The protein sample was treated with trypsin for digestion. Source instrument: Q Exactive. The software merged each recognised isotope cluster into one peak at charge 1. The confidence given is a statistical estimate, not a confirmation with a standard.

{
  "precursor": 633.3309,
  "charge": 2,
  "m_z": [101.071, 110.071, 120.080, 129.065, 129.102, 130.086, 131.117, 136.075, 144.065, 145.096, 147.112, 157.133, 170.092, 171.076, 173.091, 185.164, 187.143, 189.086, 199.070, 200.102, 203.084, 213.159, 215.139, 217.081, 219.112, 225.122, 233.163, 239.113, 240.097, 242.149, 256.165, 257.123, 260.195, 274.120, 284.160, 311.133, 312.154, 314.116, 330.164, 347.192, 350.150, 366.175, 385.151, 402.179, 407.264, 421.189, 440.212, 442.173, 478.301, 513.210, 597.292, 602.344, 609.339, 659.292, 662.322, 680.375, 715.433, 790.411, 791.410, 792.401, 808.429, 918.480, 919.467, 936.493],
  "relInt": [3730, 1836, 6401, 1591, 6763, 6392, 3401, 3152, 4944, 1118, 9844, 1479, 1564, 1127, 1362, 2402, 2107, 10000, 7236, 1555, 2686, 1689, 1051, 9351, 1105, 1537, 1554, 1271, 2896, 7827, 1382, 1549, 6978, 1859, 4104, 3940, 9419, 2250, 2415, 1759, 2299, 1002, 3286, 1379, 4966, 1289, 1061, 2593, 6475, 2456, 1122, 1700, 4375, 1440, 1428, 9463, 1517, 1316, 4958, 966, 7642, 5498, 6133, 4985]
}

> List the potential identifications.
DTLQQAMAFLK - high, 99%

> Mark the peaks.
101.07: imm(Q)
120.08: imm(F)
129.10: y1-H2O+
130.09: y1-NH3+
147.11: y1+
187.14: int TL-CO
189.09: a2+
199.07: b2-H2O+
200.10: int QA
203.08: int AM
215.14: int TL
217.08: b2+
219.11: int AF
242.15: int LQ
257.12: int QQ
260.20: y2+
274.12: int AMA
312.15: b3-H2O+
330.16: b3+
350.15: int MAF
402.18: int QAMA
407.26: y3+
421.19: int AMAF
440.21: b4-H2O+
478.30: y4+
609.34: y5+
680.38: y6+
791.41: y7-NH3+
808.43: y7+
919.47: y8-NH3+
936.49: y8+

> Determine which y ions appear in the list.
y1, y2, y3, y4, y5, y6, y7 and y8.